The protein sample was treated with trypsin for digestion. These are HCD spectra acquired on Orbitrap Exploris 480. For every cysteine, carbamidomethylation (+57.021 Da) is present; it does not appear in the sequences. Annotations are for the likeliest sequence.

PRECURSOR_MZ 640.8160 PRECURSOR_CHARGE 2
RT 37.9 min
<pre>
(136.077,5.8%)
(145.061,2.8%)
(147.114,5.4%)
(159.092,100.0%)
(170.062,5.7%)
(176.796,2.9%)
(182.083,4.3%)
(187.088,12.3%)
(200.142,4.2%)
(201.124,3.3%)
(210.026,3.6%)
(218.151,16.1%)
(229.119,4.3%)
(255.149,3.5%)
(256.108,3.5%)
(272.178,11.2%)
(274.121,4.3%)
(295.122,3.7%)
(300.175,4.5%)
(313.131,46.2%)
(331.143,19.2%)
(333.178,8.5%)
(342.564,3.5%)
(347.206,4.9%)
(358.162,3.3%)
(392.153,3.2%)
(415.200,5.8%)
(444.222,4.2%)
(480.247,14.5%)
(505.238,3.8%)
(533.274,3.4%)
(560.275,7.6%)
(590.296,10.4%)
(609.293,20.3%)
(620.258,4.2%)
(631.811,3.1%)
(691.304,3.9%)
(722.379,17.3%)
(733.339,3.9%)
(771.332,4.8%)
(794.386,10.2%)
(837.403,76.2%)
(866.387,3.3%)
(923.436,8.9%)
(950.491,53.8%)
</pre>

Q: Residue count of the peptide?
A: Peptide length = 11 residues.

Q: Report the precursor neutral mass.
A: Multiplying (m/z − 1.00728) by 2 gives a neutral mass of 1279.617 Da.

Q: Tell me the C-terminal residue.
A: Lysine, i.e. K.

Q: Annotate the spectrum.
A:
b2: 145.061
y1: 147.114
imm. W: 159.092
y2-H2O: 200.142
y2-NH3: 201.124
y2: 218.151
internal LD: 229.119
internal SW-H2O: 256.108
internal WL-CO: 272.178
internal SW: 274.121
internal WL: 300.175
b3-H2O: 313.131
b3: 331.143
y3: 333.178
internal DIE: 358.162
internal WLD: 415.200
b4: 444.222
y4: 480.247
y9-NH3²⁺: 560.275
y5: 609.293
p-H2O²⁺: 631.811
y6: 722.379
y7: 837.403
y8: 950.491

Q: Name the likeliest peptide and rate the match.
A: GSWLDIEFDAK
Match probability: 99%

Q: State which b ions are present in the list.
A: b2, b3 and b4.

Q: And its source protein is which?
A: DNA-directed RNA polymerase subunit beta (rpoB, A0ABX6EIZ4, Methylocystis rosea), residues 191 to 201 (shared; other genes: 1).

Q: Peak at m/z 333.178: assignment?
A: That peak, m/z 333.178, is y3: the last 3 residues (DAK), charge 1+.

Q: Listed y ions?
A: y1, y2, y3, y4, y5, y6, y7 and y8.